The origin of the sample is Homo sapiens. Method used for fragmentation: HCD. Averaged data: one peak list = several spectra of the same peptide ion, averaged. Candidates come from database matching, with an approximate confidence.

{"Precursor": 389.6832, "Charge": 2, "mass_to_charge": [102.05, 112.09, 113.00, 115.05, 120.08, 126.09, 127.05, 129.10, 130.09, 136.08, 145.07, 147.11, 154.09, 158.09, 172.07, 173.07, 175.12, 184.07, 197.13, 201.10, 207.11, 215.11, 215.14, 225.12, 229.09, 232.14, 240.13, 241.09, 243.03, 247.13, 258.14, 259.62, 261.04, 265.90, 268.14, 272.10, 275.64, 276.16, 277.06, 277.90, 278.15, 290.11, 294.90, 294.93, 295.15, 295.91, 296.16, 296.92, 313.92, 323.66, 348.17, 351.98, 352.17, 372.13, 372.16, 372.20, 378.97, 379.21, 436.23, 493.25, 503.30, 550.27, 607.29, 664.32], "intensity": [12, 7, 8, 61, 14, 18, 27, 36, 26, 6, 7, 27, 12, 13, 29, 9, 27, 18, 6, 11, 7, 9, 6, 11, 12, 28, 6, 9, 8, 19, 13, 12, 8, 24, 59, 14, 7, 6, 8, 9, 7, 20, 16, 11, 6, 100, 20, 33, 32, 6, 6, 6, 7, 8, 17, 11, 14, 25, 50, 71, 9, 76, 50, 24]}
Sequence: GGGGGGGFGR (0.99)
Elemental formula: C31H47N13O11
Matched intensity: 42%
Bond coverage: 8 of 9
Source protein: Keratin, type II cytoskeletal 5 (KRT5, P13647)
Position in protein: 39-48
Order not fixed by the main ion series: none
Identified fragments:
y6: 550.27
y5: 493.25
b2: 115.05
y7: 607.29
y4: 436.23
b3: 172.07
y2: 232.14
y1: 175.12
y3: 379.21
y8: 664.32
y5++: 247.13
imm F: 120.08
y1-NH3: 158.09
b4: 229.09
a4: 201.10
y2-NH3: 215.11
y6++: 275.64
imm R-NH3: 112.09